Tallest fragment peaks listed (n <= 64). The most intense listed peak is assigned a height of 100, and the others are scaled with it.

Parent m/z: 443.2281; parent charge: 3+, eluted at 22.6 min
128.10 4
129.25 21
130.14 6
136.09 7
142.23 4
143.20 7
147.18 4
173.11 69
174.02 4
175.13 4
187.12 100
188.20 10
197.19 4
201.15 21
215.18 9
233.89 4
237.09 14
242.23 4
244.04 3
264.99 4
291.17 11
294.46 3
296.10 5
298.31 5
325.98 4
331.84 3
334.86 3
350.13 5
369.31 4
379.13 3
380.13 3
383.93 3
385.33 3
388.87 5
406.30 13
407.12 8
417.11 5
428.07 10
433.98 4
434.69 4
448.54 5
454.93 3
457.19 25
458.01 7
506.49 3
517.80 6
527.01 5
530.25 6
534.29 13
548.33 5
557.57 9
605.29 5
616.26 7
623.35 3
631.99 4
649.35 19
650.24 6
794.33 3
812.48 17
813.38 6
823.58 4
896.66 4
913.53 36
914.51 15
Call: TLTVTYDKDGSK, 0.99
Mass error: -3.2 ppm
Intensity explained: 47%
Order taken from the database: T1-L2, T3-V4, G10-S11
Peaks accounted for: 187.12 is a2 | 913.53 is y8 | 457.19 is y8^2+ | 649.35 is y6 | 812.48 is y7 | 914.51 is y8 13C | 534.29 is y5 | 406.30 is y4 | 291.17 is y3 | 557.57 is y10^2+ | 215.18 is b2 | 136.09 is Imm-Y | 813.38 is y7 13C | 650.24 is y6 13C | 197.19 is b2-H2O | 147.18 is y1

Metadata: Origin (species): Methylorubrum extorquens PA1. Proteins were digested with trypsin. MS2 spectra: HCD, acquired on Orbitrap Fusion. Expect fragment mass errors of up to 0.5 m/z.